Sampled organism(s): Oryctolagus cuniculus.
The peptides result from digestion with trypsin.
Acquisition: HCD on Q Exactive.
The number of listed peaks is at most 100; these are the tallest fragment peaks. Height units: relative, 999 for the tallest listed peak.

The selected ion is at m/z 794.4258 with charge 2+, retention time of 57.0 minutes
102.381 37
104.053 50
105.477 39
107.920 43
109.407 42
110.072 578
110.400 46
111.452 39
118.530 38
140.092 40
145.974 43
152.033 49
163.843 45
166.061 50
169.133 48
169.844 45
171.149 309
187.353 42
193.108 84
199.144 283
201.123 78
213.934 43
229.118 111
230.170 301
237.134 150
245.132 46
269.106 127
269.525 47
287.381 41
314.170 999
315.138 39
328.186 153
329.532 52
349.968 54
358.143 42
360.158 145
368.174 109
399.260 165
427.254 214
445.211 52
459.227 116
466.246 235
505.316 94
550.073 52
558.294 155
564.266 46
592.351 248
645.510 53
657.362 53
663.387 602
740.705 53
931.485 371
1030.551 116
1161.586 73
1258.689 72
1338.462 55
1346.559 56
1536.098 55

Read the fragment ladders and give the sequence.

The precursor at m/z 794.4258 with charge 2+ has a neutral mass of 1586.837 Da.

y series from the C-terminal end, starting value H2O + H+ (19.018):
y2 505.316: +486.298 = tentatively E + K(+229.16), order unknown
y3 592.351: +87.035 = S
y4 663.387: +71.036 = A
y6 931.485: +268.098 = tentatively H + M, order unknown
y7 1030.551: +99.066 = V
y8 1161.586: +131.035 = M
Last y ion to whole peptide (MH+): 426.26 = a stretch of undetermined residues

From a start of one proton (1.007), the b ions read from the N-terminal end:
b2 199.144: +198.137 = perhaps V + V
b3 314.170: +115.026 = D
b4 427.254: +113.084 = L/I
b5 558.294: +131.040 = M
b6 657.362: +99.068 = V

The steps fix [gap 198.137]DLMV[gap 268.098]AS[gap 486.298], where a mass stands for residues that they leave open. L = Leu or Ile.

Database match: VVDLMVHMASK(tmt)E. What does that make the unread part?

198.137: VV, 198.137 by calculation
268.098: HM, 268.099 by calculation
486.298: K(tmt)E, 486.300 by calculation
Its calculated mass is 1586.836 Da, and the precursor gives 1586.837.

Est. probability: 99%
Interpreted peaks: immonium M at 104.053, immonium H at 110.072, a2 at 171.149, b2 at 199.144, internal DL-CO at 201.123, internal DL at 229.118, whole tag at 230.170, internal VH at 237.134, internal LM at 245.132, internal HM at 269.106, b3 at 314.170, internal VDL at 328.186, internal DLM at 360.158, internal MVH at 368.174, a4 at 399.260, b4 at 427.254, internal VDLM at 459.227, y6 2+ at 466.246, y2 at 505.316, b5 at 558.294, y3 at 592.351, b6 at 657.362, y4 at 663.387, y6 at 931.485, y7 at 1030.551, y8 at 1161.586